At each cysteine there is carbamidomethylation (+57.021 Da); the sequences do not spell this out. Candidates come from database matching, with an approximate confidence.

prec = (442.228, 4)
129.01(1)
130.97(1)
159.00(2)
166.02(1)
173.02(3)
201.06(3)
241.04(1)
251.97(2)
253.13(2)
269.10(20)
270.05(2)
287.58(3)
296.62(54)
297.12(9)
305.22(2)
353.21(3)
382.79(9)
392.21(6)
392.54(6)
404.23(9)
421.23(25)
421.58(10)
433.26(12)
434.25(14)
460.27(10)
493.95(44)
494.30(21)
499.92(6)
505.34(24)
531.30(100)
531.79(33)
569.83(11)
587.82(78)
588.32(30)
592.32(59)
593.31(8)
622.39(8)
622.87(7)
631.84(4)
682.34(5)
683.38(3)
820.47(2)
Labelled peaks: 305.22 y3, 434.25 y4, 505.34 y5, 592.32 y6, 296.62 y6^2+, 353.21 y7^2+, 269.10 b2, 531.30 b11^2+, 587.82 b12^2+, 421.58 b13^3+, 201.06 y2-17, 493.95 b10-18^2+, 622.39 b13-18^2+
Candidate: MHPSKPSAPAGISAESAK
P(correct): 0.90
Calculated monoisotopic mass: 1764.8829 Da
Bond coverage: 6 of 17
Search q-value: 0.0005
Precursor neutral mass: 1764.883 Da
Residues whose order the peaks leave open: M1-H2, P3-G11, S16-K18

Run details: The sample material stems from Acidithiobacillus caldus. Conditions of this sample: material: planktonic cells. Protein cleavage by trypsin. The data come from LTQ Orbitrap Elite. Fragment m/z values are accurate only to about 0.5.